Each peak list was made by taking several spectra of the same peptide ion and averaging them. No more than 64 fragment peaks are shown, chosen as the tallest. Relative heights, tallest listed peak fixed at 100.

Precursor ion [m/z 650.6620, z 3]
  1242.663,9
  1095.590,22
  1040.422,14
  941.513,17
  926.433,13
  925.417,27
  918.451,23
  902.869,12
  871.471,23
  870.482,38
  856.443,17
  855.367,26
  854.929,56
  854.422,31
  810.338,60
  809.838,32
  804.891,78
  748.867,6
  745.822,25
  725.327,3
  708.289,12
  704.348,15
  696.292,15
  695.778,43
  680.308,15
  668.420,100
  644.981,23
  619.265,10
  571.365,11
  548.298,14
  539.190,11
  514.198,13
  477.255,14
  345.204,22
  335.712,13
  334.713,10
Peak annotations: 334.71 is y6 2+, 345.20 is y3, 514.20 is internal-NDHF, 548.30 is y11 2+, 571.37 is y5, 644.98 is parent-NH3 3+, 668.42 is y6, 680.31 is a8, 708.29 is b8, 804.89 is y15 2+, 854.42 is y16 2+, 854.93 is y16 2+ 13C, 855.37 is b9, 870.48 is y8, 871.47 is y8 13C, 918.45 is y18 2+, 941.51 is y9, 1095.59 is y11, 1242.66 is y12
Peptide call: GGGAVNDHFPGASDPLLPTK - 99%
PTMs: none
Formula: C86H132N24O28
Calculated mass: 1948.9643 Da
Backbone bonds with an ion: 10 of 19
Stretches of unproven order: G3-A4, N6-H8, P10-G11, S13-D14, P18-K20

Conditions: The sample analysed here came from Zea mays. Note that fragmentation was by CID.